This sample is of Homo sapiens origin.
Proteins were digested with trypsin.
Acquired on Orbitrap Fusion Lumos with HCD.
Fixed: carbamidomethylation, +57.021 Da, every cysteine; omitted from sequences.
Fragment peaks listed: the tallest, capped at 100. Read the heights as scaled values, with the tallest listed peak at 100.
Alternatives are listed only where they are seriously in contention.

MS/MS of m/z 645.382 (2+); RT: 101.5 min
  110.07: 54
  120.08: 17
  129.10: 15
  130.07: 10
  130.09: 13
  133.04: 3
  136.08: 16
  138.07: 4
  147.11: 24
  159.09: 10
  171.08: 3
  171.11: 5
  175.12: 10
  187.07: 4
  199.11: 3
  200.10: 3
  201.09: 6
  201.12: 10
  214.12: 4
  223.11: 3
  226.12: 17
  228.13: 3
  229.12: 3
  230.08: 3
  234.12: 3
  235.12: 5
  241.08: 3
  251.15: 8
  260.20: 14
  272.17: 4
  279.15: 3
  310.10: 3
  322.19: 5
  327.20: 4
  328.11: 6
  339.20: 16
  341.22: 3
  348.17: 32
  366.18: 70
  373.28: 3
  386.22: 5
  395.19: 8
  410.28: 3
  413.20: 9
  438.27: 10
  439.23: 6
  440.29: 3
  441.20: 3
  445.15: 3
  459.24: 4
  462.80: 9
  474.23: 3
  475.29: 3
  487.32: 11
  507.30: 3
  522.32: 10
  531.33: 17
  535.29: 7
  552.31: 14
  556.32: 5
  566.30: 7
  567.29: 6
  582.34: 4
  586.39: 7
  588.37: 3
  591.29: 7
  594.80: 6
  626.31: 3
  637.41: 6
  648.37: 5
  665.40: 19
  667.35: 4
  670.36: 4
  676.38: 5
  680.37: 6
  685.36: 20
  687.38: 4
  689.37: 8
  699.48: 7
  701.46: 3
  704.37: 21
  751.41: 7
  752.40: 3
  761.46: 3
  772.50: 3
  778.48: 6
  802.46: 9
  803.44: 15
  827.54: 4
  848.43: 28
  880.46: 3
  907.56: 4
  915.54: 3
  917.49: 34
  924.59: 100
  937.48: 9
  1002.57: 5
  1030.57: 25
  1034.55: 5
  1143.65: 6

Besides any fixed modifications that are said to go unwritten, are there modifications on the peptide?
No, none.

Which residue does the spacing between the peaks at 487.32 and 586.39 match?
Here the gap is 99.07, a match for valine (V) with its residue mass of 99.07.

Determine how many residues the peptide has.
11 residues long.

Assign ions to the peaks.
110.07 (Imm-H) | 129.10 (y1-H2O) | 130.09 (y1-NH3) | 147.11 (y1) | 201.12 (a2) | 214.12 (internal VN) | 226.12 (internal PQ) | 228.13 (internal NL) | 229.12 (b2) | 235.12 (internal HP) | 251.15 (internal LH) | 260.20 (y2) | 327.20 (internal IVN) | 339.20 (internal PQI) | 341.22 (internal QIV) | 348.17 (b3-H2O) | 366.18 (b3) | 373.28 (y3) | 438.27 (internal PQIV) | 440.29 (internal IVNL) | 459.24 (b8²⁺) | 462.80 (y8²⁺) | 487.32 (y4) | 531.33 (y9²⁺) | 552.31 (internal PQIVN) | 586.39 (y5) | 591.29 (b5) | 665.40 (internal PQIVNL) | 676.38 (a6) | 699.48 (y6) | 704.37 (b6) | 803.44 (b7) | 827.54 (y7) | 907.56 (y8-NH3) | 917.49 (b8) | 924.59 (y8) | 1002.57 (a9) | 1030.57 (b9) | 1143.65 (b10)

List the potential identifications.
{"DLHPQIVNLLK": "confident, 99%"}

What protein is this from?
Collagen alpha-3(VI) chain (COL6A3, P12111), residues 1004 to 1014.